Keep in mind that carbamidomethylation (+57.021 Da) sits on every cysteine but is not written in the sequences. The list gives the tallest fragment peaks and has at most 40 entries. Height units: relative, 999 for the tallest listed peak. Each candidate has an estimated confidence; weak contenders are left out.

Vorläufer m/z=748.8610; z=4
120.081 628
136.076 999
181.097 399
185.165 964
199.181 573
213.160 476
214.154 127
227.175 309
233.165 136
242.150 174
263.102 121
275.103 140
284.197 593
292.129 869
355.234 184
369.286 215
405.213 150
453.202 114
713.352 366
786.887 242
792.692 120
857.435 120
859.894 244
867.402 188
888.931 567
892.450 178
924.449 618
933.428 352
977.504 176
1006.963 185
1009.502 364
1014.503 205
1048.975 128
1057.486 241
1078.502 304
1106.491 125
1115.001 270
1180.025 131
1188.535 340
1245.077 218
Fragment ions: 453.202: y7++, 859.894: y14++, 933.428: y15++ +F, 1006.963: y16++ +F, 1057.486: y17++ +T, 1115.001: y18++ +D, 1188.535: y19++ +F, 792.692: y19+++, 1245.077: y20++ +I, 213.160: b2 +LV, 1048.975: y17-NH3++, 1106.491: y18-NH3++, 1180.025: y19-NH3++, 185.165: a2, 214.154: int(QI-CO), 242.150: int(QI), 263.102: int(FD), 292.129: int(YQ), 405.213: int(YQI), 120.081: imm F, 136.076: imm Y
Rank 1: LVYQIFDTFFAEQIEKDDREDKEN [very likely]
Monoisotopic mass: 2991.4138 Da
Error: +0.4 ppm
Matched intensity: 54%
Bond coverage: 9 of 23
From protein: DNA (cytosine-5)-methyltransferase 1 (DNMT1, P26358)
Position in protein: 623-646
Organism: Homo sapiens
Measured neutral mass: 2991.415 Da

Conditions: Source organism: Homo sapiens. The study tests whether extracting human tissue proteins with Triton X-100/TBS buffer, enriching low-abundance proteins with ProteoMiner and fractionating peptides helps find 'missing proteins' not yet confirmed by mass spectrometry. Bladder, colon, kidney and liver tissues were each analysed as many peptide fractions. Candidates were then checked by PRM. The sample: material: bladder tissue; method: LC-MS/MS, Q Exactive HF. Which fragmentation method? HCD.